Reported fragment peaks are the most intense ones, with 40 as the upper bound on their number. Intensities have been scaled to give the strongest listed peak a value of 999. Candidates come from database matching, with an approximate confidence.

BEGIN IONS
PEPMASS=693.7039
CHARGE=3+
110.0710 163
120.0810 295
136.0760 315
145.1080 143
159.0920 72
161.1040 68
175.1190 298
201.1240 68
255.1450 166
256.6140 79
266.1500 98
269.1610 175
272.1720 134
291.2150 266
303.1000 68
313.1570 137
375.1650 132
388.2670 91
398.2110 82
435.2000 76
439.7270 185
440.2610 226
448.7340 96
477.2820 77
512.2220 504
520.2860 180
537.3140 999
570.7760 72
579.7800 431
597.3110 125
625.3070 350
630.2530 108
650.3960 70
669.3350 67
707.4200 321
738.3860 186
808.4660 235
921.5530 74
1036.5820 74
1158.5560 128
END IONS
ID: [iTRAQ4plex]-DN[Deamidated]HLLGTFDLTGIPPAPR
Certainty: 98%
Modifications: an iTRAQ 4-plex tag on the N-terminus and deamidation on N2
Chemical formula: C91[13C]3H147N24[15N]O28
Monoisotopic mass: 2078.0918 Da
Cleavages seen: 15 of 17
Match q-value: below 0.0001
Observed mass: 2078.090 Da
Peak assignments: 537.3140: y5, 512.2220: b3, 579.7800: b9^2, 625.3070: b4, 707.4200: y7, 175.1190: y1, 120.0810: imm(F), 808.4660: y8, 440.2610: y4, 738.3860: b5, 439.7270: b7-H2O^2, 520.2860: y5-NH3, 269.1610: y5^2, 255.1450: y2-NH3, 110.0710: imm(H), 145.1080: intact tag, 313.1570: b4^2, 272.1720: y2, 375.1650: b2, 1158.5560: b9, 597.3110: a4, 266.1500: internal-PPA, 448.7340: b7^2, 398.2110: b6^2, 256.6140: b3^2, 921.5530: y9, 1036.5820: y10, 570.7760: b9-H2O^2, 650.3960: y6

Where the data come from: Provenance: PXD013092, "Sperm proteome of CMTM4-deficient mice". Origin (species): Mus musculus. Sample details: material: sperm; itraq mix: Cmtm4 knockout and wild type. The proteins underwent trypsin digestion. Recorded on Q Exactive.